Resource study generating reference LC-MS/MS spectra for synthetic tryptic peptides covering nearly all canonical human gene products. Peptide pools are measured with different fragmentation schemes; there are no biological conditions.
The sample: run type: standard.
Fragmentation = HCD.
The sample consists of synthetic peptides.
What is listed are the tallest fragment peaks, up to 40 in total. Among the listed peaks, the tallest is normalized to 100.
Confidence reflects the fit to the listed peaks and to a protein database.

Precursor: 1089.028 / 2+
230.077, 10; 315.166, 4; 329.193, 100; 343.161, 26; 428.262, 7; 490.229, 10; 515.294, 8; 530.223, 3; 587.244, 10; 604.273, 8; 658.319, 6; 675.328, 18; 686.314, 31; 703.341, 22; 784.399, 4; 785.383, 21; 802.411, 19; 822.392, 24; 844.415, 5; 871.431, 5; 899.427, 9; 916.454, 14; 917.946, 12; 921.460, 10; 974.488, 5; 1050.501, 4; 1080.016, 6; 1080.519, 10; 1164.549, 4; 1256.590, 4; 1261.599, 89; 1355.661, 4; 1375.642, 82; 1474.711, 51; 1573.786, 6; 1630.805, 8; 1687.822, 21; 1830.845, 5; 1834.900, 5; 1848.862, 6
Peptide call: DNLFGGVVNPNEVFC(cam)SVPGR [99%]
Calculated mass: 2176.0371 Da | Matched intensity: 98% | Neutral mass: 2176.041 Da
Fragment annotation:
b2: 230.077
a3: 315.166
y3: 329.193
b3: 343.161
y4: 428.262
b4: 490.229
y5: 515.294
b5-NH3: 530.223
b6-NH3: 587.244
b6: 604.273
y6: 675.328
b7-NH3: 686.314
b7: 703.341
b8-H2O: 784.399
b8-NH3: 785.383
b8: 802.411
y7: 822.392
y16 2+: 844.415
b9-NH3: 899.427
b9: 916.454
y17 2+: 917.946
y8: 921.460
y18 2+: 974.488
y9: 1050.501
parent-H2O 2+: 1080.016
parent-NH3 2+: 1080.519
y10: 1164.549
b12: 1256.590
y11: 1261.599
b13: 1355.661
y12: 1375.642
y13: 1474.711
y14: 1573.786
y15: 1630.805
y16: 1687.822
b17-H2O: 1830.845
y17: 1834.900
b17: 1848.862